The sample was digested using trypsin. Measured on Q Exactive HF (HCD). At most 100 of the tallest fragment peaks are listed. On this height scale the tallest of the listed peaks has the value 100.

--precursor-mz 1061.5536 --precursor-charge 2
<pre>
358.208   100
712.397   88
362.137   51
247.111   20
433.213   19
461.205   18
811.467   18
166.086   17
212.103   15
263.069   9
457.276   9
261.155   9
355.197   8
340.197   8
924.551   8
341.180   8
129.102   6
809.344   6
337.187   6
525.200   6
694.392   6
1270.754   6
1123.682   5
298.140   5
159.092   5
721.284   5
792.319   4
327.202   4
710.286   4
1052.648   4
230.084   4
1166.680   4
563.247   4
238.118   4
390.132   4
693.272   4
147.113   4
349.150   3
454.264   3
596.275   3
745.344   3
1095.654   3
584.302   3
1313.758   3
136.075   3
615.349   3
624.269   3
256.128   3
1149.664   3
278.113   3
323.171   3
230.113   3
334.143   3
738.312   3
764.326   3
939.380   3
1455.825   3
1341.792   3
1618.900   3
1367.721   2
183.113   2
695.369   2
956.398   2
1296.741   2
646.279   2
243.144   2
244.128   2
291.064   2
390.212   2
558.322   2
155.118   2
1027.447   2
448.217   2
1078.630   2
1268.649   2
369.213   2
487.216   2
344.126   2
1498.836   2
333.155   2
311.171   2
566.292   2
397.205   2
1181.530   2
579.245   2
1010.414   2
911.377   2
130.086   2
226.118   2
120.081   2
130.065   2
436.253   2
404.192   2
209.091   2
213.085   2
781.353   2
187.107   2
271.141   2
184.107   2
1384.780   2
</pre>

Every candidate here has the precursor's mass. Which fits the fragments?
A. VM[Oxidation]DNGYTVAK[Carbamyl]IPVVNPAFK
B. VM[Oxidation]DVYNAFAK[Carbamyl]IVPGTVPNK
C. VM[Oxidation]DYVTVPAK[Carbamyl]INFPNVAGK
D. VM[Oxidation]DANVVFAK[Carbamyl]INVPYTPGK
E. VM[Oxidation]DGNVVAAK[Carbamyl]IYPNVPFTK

VM[Oxidation]DVYNAFAK[Carbamyl]IVPGTVPNK, listed as B. Series b and y, matched ions: 3 for A, 21 for B, 6 for C, 5 for D and 3 for E.

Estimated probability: 90%
Matched peaks:
y3 358.208
y7 712.397
b3 362.137
b2 247.111
a4 433.213
b4 461.205
y8 811.467
internal PN 212.103
internal M[Oxidation]D 263.069
y4 457.276
y2 261.155
internal VPGT 355.197
y3-H2O 340.197
y9 924.551
y3-NH3 341.180
y1-H2O 129.102
b7 809.344
internal M[Oxidation]DVY 525.200
y7-H2O 694.392
b3-CH4SO 298.140
b6-NH3 721.284
b7-NH3 792.319
y11 1166.680
internal PGT-H2O 238.118
y1 147.113
internal YNA 349.150
y9-NH3^2+ 454.264
a5 596.275
y10 1095.654
y12 1313.758
imm. Y 136.075
y6 615.349
b5 624.269
internal PGT 256.128
y11-NH3 1149.664
internal YN 278.113
a3 334.143
b6 738.312
b2-CH4SO 183.113
y7-NH3 695.369
y12-NH3 1296.741
y2-H2O 243.144
y2-NH3 244.128
internal FAK[Carbamyl] 390.212
y5 558.322
b9 1027.447
internal VYNA 448.217
y10-NH3 1078.630
b3-H2O 344.126
y14 1498.836
internal NAF 333.155
internal VPN 311.171
internal PGTVPN 566.292
b4-CH4SO 397.205
b10-NH3 1181.530
y1-NH3 130.086
imm. F 120.081
internal NAFA 404.192
a7 781.353
internal PN-CO 184.107
y13 1384.780